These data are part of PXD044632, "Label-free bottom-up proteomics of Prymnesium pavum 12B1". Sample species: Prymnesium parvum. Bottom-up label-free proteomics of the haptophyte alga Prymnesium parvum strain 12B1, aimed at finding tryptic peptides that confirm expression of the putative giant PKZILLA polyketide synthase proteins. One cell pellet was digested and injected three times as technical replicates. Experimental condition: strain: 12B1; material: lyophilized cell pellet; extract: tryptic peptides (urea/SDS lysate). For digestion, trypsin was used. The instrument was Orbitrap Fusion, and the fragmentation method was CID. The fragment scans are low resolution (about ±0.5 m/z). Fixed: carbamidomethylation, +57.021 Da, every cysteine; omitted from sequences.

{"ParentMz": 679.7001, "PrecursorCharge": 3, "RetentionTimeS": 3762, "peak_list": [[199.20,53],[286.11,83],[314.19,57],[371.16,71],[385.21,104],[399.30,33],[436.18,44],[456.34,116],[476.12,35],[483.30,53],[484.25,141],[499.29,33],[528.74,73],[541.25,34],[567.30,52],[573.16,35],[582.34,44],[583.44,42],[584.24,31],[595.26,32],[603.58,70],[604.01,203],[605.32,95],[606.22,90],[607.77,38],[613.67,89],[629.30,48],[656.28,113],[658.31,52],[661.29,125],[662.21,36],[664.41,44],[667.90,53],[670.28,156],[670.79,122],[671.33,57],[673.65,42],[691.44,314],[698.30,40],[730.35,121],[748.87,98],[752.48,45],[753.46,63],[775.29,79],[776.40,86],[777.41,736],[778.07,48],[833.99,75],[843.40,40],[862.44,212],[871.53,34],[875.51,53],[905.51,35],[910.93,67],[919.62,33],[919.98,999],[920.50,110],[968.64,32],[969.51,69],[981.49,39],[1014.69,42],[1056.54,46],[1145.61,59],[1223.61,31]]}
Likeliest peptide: VVDGLGDPIDGKGPVTDVKR
ID confidence: 0.99
PTMs: none
Formula: C88H149N25O30
Calculated mass: 2036.0902 Da
Precursor error: -5.8 ppm
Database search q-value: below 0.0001
Precursor neutral mass: 2036.078 Da
Residues the ladder does not order: I9-D10, G11-K12, V15-R20
Interpreted peaks:
- b2+, 199.20
- a3+ or y2-NH3+, 286.11
- b3+, 314.19
- b4+, 371.16
- y3-NH3+, 385.21
- a5+, 456.34
- b5+, 484.25
- y4-H2O+, 499.29
- y10++, 528.74
- b6+, 541.25
- y18+++, 613.67
- b7+, 656.28
- b14++, 661.29
- y13++, 691.44
- y14++, 748.87
- b8+, 753.46
- y15++, 777.41
- y16++, 833.99
- y17++, 862.44
- y8+, 871.53
- y18++, 919.98
- y19++, 969.51
- b10+, 981.49
- y10+, 1056.54
- b13+, 1223.61